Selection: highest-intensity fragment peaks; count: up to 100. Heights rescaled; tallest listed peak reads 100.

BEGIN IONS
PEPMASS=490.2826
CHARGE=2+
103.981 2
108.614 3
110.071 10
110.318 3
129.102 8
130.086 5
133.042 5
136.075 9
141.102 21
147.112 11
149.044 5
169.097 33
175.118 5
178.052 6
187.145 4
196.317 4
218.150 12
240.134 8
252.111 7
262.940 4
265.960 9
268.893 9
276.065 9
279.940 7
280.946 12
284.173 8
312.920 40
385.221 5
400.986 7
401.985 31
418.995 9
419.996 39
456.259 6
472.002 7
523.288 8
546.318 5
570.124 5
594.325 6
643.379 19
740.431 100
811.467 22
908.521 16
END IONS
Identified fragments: y1 +K at 147.112, y2 +A at 218.150, y5 +KAE at 546.318, y6 +P at 643.379, y7 +P at 740.431, y8 +A at 811.467, y9 +P at 908.521, b2 +AP at 169.097, b3 +A at 240.134, y1-H2O at 129.102, y1-NH3 at 130.086, a2 at 141.102, int(PPKAE) at 523.288, int(PPKAEA) at 594.325
Rank 1: APAPPKAEAK, 99%
Modified residues: none | Molecular formula: C44H74N12O13 | Calculated mass: 978.5498 Da | Precursor mass error: +0.8 ppm | Peptide ends: one end was not made by the enzyme | Residues whose order the peaks leave open: K6-E8

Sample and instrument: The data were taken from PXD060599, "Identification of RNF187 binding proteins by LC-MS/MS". Species: Homo sapiens. The study asks which proteins bind the E3 ubiquitin ligase RNF187 in human spermatogonial stem cells. A human spermatogonial stem cell line was transfected with either a GFP control plasmid or a Flag-RNF187 plasmid. Anti-Flag immunoprecipitates were analysed by in-gel digestion and label-free LC-MS/MS. Recorded for this sample: strain: human spermatogonial stem cell line; material: cell lysate immunoprecipitate; treatment: Flag-RNF187 bait (anti-Flag IP); genotype: overexpression of Flag-RNF187; medium: DMEM/F-12 with 10% FBS; extract: anti-Flag immunoprecipitation, in-gel tryptic digest. The proteins had been digested by trypsin. The instrument used was Orbitrap Fusion Lumos. The peak lists were processed by MaxQuant, which moves fragments of known charge to their 1+ m/z.